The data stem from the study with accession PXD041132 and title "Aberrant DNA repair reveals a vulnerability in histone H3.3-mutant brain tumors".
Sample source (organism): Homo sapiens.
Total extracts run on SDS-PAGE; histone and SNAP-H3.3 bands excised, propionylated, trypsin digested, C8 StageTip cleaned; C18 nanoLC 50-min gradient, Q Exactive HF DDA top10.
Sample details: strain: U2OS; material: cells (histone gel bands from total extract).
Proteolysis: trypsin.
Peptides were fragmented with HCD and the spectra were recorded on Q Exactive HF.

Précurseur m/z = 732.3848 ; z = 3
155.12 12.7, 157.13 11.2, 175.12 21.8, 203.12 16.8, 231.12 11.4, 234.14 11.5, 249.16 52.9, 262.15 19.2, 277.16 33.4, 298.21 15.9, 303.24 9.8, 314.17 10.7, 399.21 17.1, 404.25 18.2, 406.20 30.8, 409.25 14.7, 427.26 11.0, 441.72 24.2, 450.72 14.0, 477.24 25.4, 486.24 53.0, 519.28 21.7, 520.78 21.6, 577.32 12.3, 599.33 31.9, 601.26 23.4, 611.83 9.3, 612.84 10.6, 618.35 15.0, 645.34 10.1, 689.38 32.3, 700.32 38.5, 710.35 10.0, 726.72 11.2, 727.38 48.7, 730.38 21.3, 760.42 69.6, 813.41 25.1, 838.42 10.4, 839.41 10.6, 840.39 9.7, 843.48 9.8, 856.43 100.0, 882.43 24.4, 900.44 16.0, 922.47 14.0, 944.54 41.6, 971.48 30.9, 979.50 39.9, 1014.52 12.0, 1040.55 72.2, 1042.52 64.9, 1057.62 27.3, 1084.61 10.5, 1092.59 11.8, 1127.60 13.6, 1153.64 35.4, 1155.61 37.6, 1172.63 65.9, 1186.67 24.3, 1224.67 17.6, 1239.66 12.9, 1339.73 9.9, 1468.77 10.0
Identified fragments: [(175.12, "y1"), (262.15, "y2"), (399.21, "y3"), (486.24, "y4"), (599.33, "y5"), (727.38, "y6"), (856.43, "y7"), (1040.55, "y8"), (520.78, "y8++"), (1153.64, "y9"), (577.32, "y9++"), (1224.67, "y10"), (612.84, "y10++"), (601.26, "b5"), (700.32, "b6"), (813.41, "b7"), (900.44, "b8"), (450.72, "b8++"), (971.48, "b9"), (1042.52, "b10"), (1155.61, "b11"), (1339.73, "b12"), (1468.77, "b13"), (710.35, "y6-NH3"), (838.42, "y7-H2O"), (839.41, "y7-NH3"), (882.43, "b8-H2O"), (441.72, "b8-H2O++"), (477.24, "b9-H2O++"), (1127.60, "a11"), (726.72, "prec-NH3+++"), (298.21, "internal LK[Propionyl]"), (314.17, "internal K[Propionyl]E"), (409.25, "internal LK[Propionyl]E-H2O"), (427.26, "internal LK[Propionyl]E")]
Call: DRDVDVLSAALK[Propionyl]EQLSHSR 0.90
PTMs: propionylation on K12 | Chemical formula: C92H155N29O33 | Monoisotopic mass: 2194.1342 Da | Protein match: Mitochondrial potassium channel (CCDC51, Q96ER9) | Residues: 293-311 | Neutral mass: 2194.133 Da | Order not fixed by the main ion series: D1-D5